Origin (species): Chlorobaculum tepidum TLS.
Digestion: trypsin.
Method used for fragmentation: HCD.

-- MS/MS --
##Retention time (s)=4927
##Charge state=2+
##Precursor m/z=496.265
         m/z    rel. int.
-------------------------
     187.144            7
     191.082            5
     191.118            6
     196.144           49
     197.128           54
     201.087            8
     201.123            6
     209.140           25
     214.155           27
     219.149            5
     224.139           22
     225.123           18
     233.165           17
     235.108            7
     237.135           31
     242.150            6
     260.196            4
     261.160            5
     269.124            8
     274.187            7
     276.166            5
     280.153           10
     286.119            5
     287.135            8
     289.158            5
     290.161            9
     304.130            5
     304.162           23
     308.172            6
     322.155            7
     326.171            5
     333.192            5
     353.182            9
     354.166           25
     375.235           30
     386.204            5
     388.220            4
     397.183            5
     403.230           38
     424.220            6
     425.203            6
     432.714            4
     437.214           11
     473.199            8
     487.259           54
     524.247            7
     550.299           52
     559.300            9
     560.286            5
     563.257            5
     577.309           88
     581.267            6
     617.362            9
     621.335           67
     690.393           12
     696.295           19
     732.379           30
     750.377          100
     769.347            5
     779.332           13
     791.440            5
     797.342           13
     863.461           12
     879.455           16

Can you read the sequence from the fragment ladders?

The 2+ precursor at m/z 496.265 corresponds to a neutral mass of 990.515 Da.

Stepping through the y ions from the C-terminus, beginning from water plus a proton (19.018):
y2 304.162: +285.144 = a mass that would fit E + R, or V + W
y3 403.230: +99.068 = V
y4 550.299: +147.069 = F
y5 621.335: +71.036 = A
y6 750.377: +129.042 = E
y7 863.461: +113.084 = L/I
The gap from the last y ion to the whole peptide (MH+) is 128.06, which corresponds to Q

The steps fix QLEAFV(285.144 Da), where a mass stands for residues that they leave open. L = Leu or Ile.

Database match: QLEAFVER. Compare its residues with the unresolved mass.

285.144 = ER (calculated 285.144)
Calculated mass 990.513 Da; observed 990.515 Da.

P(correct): 99%
Fragment matches: 201.09 -> internal EA, 214.16 -> a2, 224.14 -> b2-H2O, 225.12 -> b2-NH3, 242.15 -> b2, 287.14 -> y2-NH3, 304.16 -> y2, 353.18 -> b3-H2O, 354.17 -> b3-NH3, 386.20 -> y3-NH3, 403.23 -> y3, 424.22 -> b4-H2O, 425.20 -> b4-NH3, 487.26 -> prec-H2O 2+, 550.30 -> y4, 621.34 -> y5, 750.38 -> y6, 863.46 -> y7